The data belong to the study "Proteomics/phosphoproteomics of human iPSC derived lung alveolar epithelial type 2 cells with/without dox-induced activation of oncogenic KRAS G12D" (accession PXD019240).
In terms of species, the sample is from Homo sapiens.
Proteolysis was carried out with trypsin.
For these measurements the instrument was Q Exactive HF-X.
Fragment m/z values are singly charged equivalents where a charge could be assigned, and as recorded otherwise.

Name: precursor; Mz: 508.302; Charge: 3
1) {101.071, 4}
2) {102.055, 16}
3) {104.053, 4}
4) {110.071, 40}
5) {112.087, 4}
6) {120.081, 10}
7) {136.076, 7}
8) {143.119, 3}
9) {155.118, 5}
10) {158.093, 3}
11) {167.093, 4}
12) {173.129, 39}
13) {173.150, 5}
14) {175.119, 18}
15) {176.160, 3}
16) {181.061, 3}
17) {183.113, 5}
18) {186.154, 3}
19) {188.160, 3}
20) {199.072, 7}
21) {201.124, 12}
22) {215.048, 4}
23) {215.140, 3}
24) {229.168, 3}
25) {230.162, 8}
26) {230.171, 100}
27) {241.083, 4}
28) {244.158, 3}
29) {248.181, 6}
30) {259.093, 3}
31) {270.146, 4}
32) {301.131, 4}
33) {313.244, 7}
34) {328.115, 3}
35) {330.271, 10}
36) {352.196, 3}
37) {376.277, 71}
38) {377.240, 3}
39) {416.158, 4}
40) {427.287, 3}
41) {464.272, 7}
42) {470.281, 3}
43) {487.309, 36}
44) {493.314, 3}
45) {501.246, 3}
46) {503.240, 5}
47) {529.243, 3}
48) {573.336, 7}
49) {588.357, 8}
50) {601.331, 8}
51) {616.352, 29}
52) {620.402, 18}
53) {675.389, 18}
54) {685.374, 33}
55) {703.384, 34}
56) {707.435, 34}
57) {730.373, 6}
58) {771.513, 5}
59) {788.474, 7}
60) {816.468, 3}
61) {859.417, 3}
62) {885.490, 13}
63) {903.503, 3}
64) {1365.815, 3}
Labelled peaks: 230.171 -> whole tag, 376.277 -> y1, 173.129 -> int. SI-28, 487.309 -> b2, 703.384 -> b4, 707.435 -> y4, 685.374 -> b4-18, 616.352 -> b3, 675.389 -> a4, 620.402 -> y3, 102.055 -> Imm-E, 885.490 -> b6-18, 201.124 -> int. SI, 330.271 -> a1, 588.357 -> a3, 788.474 -> a5, 183.113 -> int. SI-18, 104.053 -> Imm-M, 241.083 -> int. EE-18, 816.468 -> b5, 470.281 -> b2-17, 244.158 -> b2^2, 903.503 -> b6, 259.093 -> int. EE, 352.196 -> b4^2
Rank 1: K(tmt)EESISLMK(tmt) (0.85)
PTMs: a TMT 6/10/11-plex tag on K1 and a TMT 6/10/11-plex tag on K9; Formula: C61[13C]8H121N13[15N]2O20S; Monoisotopic mass: 1521.8842 Da; Explained intensity: 69%; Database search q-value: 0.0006; Source protein: Structural maintenance of chromosomes protein 3 (SMC3, Q9UQE7); Position in protein: 172-180; Protein's organism: Homo sapiens; Measured neutral mass: 1521.884 Da